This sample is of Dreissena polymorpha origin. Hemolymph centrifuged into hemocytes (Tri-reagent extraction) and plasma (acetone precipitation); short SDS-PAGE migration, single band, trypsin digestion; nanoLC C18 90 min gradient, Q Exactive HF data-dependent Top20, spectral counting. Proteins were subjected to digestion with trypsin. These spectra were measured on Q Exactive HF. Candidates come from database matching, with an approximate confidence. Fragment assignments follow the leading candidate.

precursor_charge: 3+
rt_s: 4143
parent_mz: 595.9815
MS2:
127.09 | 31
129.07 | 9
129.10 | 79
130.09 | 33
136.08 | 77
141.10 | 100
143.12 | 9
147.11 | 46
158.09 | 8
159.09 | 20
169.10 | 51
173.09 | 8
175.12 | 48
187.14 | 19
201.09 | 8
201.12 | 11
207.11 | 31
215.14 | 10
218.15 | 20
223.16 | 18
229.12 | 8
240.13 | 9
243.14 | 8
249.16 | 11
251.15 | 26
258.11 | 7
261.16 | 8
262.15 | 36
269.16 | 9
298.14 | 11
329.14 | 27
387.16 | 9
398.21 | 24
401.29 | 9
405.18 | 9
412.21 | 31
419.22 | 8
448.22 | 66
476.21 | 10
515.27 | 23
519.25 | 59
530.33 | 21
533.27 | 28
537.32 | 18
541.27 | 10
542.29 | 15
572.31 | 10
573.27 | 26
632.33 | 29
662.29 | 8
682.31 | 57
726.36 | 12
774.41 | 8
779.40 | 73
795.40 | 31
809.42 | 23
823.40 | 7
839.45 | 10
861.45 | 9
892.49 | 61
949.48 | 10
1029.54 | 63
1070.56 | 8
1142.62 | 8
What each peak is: y1 +K (147.11), y2 +A (218.15), y4 +NS (419.22), y5 +N (533.27), y6 +V (632.33), y7 +F (779.40), y8 +I (892.49), y9 +H (1029.54), y9(2+) (515.27), y10 +I (1142.62), y14(2+) (809.42), b2 +AP (169.10), b3 +A (240.13), y1-H2O (129.10), y1-NH3 (130.09), y2-NH3 (201.12), a2 (141.10), internal PAE (298.14), internal AEQ (329.14), internal NNSA (387.16), internal FIH (398.21), internal EQF (405.18), internal AEQF (476.21), internal PAEQF (573.27)
Peptide: APAEQFIHIFVNNSAK
Confidence: 0.99
Chemical formula: C82H124N22O23
Bond coverage: 11 of 15
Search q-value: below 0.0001
From protein: Vacuolar protein sorting-associated protein 11 homolog (DPMN_115148, A0A9D4KLC5)